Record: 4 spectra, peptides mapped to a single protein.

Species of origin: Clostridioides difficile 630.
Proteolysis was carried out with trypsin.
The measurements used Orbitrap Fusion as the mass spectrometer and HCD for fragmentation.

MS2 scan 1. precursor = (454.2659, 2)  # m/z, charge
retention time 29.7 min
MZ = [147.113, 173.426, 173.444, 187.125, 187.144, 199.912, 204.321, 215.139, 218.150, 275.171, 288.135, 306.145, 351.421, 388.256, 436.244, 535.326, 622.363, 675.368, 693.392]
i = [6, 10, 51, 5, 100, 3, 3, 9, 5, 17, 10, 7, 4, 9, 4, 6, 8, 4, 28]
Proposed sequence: TIASFLGAK (99%)
Fragment matches:
147.113,y1+
218.150,y2+
275.171,y3+
388.256,y4+
535.326,y5+
622.363,y6+
693.392,y7+
215.139,b2+
187.144,a2+
288.135,int(ASF-H2O)
306.145,int(ASF)

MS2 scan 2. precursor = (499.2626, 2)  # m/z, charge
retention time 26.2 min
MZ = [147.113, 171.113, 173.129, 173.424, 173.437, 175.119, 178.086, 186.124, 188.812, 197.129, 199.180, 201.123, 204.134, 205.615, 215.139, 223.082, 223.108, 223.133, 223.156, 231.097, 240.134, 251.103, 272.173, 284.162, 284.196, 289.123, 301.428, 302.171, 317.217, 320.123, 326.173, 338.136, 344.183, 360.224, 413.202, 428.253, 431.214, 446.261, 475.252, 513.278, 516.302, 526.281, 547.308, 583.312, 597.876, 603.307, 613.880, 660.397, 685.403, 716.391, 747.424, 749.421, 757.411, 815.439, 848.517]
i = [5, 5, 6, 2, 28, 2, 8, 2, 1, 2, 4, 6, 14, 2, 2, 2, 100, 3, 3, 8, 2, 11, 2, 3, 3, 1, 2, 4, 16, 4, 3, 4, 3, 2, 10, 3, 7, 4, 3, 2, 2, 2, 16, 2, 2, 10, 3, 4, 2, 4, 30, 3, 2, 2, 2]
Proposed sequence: SYSITELGK (99%)
Fragment matches:
147.113,y1+
204.134,y2+
317.217,y3+
446.261,y4+
547.308,y5+
660.397,y6+
747.424,y7+
251.103,b2+
338.136,b3+
186.124,y2-H2O+
428.253,y4-H2O+
320.123,b3-H2O+
223.108,a2+
171.113,int(LG)
173.129,int(SI-CO)
197.129,int(IT-H2O)
201.123,int(SI)
215.139,int(IT)
231.097,int(TE)
284.162,int(SIT-H2O)
302.171,int(SIT)
326.173,int(ITE-H2O)
344.183,int(ITE)
431.214,int(SITE)

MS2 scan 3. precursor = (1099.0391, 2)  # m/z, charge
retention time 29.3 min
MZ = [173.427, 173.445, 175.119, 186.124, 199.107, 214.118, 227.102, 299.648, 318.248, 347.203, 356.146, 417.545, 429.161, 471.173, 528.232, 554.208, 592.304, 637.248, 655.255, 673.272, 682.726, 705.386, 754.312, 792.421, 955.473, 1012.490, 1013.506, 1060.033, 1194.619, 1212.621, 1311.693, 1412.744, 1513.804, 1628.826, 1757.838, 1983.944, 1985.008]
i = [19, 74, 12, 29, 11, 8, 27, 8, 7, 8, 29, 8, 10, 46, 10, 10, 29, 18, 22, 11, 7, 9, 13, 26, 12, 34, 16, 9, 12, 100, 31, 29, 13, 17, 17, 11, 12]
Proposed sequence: NVPEEDTTVLSGYSIGTSATR (99%)
Fragment matches:
175.119,y1+
347.203,y3+
592.304,y6+
705.386,y7+
792.421,y8+
955.473,y9+
1012.490,y10+
1212.621,y12+
1311.693,y13+
1412.744,y14+
1513.804,y15+
1628.826,y16+
1757.838,y17+
1983.944,y19+
214.118,b2+
1194.619,y12-H2O+
186.124,a2+
199.107,int(PE-CO)
227.102,int(PE)
356.146,int(PEE)
471.173,int(PEED)

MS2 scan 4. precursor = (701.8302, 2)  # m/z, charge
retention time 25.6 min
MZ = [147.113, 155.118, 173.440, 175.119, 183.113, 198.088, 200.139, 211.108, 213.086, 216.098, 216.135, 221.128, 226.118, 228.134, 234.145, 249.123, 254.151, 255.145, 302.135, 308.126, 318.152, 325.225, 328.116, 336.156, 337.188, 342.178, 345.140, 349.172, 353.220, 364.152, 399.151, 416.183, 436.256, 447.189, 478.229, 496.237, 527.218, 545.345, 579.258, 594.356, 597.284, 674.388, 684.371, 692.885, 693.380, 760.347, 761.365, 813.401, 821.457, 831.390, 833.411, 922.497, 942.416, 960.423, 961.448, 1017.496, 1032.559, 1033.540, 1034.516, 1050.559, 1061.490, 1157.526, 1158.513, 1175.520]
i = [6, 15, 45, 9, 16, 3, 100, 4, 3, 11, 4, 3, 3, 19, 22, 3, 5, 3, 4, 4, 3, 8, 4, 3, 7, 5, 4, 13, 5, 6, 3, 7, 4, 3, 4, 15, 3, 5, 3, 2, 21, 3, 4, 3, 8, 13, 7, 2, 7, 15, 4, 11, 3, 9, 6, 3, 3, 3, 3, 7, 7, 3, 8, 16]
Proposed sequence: NINTEAYTFDSK (99%)
Fragment matches:
147.113,y1+
234.145,y2+
349.172,y3+
496.237,y4+
597.284,y5+
760.347,y6+
831.390,y7+
960.423,y8+
1061.490,y9+
1175.520,y10+
228.134,b2+
342.178,b3+
216.135,y2-H2O+
478.229,y4-H2O+
942.416,y8-H2O+
1157.526,y10-H2O+
1158.513,y10-NH3+
579.258,y10-H2O++
211.108,b2-NH3+
200.139,a2+
198.088,int(NT-H2O)
216.098,int(NT)
221.128,int(TF-CO)
249.123,int(TF)
302.135,int(TEA)
336.156,int(AYT)
345.140,int(NTE)
364.152,int(EAY)

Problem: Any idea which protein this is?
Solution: DNA topoisomerase (CD630_24040, Q181Z2).

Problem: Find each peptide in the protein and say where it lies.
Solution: TIASFLGAK (14-22), NVPEEDTTVLSGYSIGTSATR (488-508), SYSITELGK (527-535), NINTEAYTFDSK (594-605).

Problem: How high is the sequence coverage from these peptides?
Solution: 7%, that is 51 of 742 residues.